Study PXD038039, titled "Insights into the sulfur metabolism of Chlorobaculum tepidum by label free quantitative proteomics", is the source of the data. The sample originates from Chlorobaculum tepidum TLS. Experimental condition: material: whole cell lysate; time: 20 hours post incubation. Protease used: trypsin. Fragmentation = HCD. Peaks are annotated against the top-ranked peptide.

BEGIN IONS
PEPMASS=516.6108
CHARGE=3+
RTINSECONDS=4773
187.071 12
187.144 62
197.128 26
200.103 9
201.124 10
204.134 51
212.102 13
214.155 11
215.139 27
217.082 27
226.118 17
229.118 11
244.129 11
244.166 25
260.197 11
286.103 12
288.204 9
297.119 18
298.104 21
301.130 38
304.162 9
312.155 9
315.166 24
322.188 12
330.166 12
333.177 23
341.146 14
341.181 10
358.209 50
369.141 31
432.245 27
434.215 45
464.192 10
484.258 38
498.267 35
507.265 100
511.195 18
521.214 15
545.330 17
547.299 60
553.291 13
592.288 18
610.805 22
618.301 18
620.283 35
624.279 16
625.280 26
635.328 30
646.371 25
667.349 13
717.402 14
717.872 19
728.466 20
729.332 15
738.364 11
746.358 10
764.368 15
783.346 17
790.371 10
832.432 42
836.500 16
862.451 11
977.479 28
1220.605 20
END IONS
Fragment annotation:
204.134 → y2 +GK
333.177 → y3 +E
432.245 → y4 +V
545.330 → y5 +I
646.371 → y6 +T
862.451 → y8 +N[Deamidated]T
977.479 → y9 +D
553.291 → y10^2+ +K
1220.605 → y11 +D
610.805 → y11^2+
667.349 → y12^2+ +I
717.872 → y13^2+ +T
215.139 → b2 +IT
315.166 → y3-18
197.128 → b2-18
187.144 → a2
312.155 → int(TID-18)
330.166 → int(TID)
Interpretation: ITIDKDN[Deamidated]TTIVEGK (95%)
Theoretical neutral mass: 1546.8090 Da; Precursor mass error: +1.0 ppm; Bonds covered: 11 of 13; Protein match: Chaperonin GroEL (groEL, Q8KF02); Observed mass: 1546.811 Da